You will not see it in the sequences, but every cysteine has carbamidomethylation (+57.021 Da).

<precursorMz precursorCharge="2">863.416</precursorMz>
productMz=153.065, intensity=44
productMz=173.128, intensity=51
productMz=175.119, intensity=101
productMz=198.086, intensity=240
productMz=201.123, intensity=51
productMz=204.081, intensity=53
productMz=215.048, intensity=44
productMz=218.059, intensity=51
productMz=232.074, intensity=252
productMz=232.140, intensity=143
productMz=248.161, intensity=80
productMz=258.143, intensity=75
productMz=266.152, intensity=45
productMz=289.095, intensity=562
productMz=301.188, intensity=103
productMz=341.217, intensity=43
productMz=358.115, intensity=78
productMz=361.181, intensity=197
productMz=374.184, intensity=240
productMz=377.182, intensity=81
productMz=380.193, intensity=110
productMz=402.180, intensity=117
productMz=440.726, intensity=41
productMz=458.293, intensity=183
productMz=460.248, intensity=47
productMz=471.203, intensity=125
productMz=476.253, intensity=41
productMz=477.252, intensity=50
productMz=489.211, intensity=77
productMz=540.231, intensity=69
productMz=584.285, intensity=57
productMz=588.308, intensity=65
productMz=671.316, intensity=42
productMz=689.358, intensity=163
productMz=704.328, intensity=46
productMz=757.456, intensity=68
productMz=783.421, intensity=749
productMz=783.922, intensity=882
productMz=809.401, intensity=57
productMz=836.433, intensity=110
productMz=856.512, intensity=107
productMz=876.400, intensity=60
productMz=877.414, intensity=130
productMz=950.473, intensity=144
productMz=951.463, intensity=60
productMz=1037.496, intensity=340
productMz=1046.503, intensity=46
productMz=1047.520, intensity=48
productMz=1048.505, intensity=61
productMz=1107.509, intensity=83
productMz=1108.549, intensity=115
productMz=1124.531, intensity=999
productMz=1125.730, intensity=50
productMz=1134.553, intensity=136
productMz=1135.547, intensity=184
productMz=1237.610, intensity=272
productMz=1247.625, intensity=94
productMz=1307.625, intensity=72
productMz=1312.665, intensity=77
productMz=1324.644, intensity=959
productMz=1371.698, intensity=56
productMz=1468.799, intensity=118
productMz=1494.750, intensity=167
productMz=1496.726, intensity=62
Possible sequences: {"ACGISISSNFTQVEGR": "confident, 99%"}
Modifications: only the fixed ones | Chemical formula: C71H116N22O26S | Calculated mass: 1724.8152 Da | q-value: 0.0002 | Precursor neutral mass: 1724.817 Da | Order not shown by the fragments: A1-C2
Assigned peaks:
m/z 173.13: internal IS-CO
m/z 175.12: y1
m/z 201.12: internal IS
m/z 204.08: a2
m/z 218.06: internal CG
m/z 232.07: b2
m/z 232.14: y2
m/z 258.14: internal GIS
m/z 289.10: b3
m/z 361.18: y3
m/z 374.18: a4
m/z 377.18: internal FTQ
m/z 402.18: b4
m/z 460.25: y4
m/z 471.20: b5-H2O
m/z 489.21: b5
m/z 584.29: b6-H2O
m/z 588.31: y5
m/z 671.32: b7-H2O
m/z 689.36: y6
m/z 836.43: y7
m/z 950.47: y8
m/z 1037.50: y9
m/z 1107.51: y10-NH3
m/z 1124.53: y10
m/z 1237.61: y11
m/z 1307.63: y12-NH3
m/z 1324.64: y12
m/z 1494.75: y14

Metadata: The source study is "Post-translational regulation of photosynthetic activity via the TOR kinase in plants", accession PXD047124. Derived from Nicotiana benthamiana. Sample conditions: material: leaf; treatment: biotin labelling; time: 30 min; extract: streptavidin enrichment of biotinylated proteins. The protein sample was treated with trypsin for digestion. MS/MS on Q Exactive, fragmentation by HCD.